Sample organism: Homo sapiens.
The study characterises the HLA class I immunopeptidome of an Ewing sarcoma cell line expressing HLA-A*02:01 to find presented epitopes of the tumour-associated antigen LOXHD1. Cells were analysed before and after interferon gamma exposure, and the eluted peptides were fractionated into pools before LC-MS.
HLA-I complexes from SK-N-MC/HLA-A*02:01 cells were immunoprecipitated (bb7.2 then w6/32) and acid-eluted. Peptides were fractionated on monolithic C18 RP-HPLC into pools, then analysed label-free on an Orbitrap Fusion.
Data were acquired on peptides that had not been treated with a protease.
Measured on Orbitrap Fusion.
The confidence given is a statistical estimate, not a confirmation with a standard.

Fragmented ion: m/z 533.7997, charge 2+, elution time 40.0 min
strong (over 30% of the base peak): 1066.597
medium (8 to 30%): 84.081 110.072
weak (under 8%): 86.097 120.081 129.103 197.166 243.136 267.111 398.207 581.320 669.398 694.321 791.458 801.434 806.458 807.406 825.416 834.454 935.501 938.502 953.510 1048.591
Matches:
1. KLAENIHEL, 0.99
Mods: none
Chemical formula: C47H79N13O15
Theoretical neutral mass: 1065.5819 Da
Precursor mass error: +2.8 ppm
Matched intensity: 86%
Bond coverage: 5 of 8
Observed mass: 1065.585 Da
Residues the ladder does not order: A3-I6
Peak labels: 84.081 K-NH3 immonium | 86.097 L/I immonium | 110.072 H immonium | 243.136 y2-H2O | 398.207 y3 | 669.398 b6 | 806.458 b7 | 807.406 y7-H2O | 825.416 y7 | 935.501 b8 | 938.502 y8 | 1066.597 precursor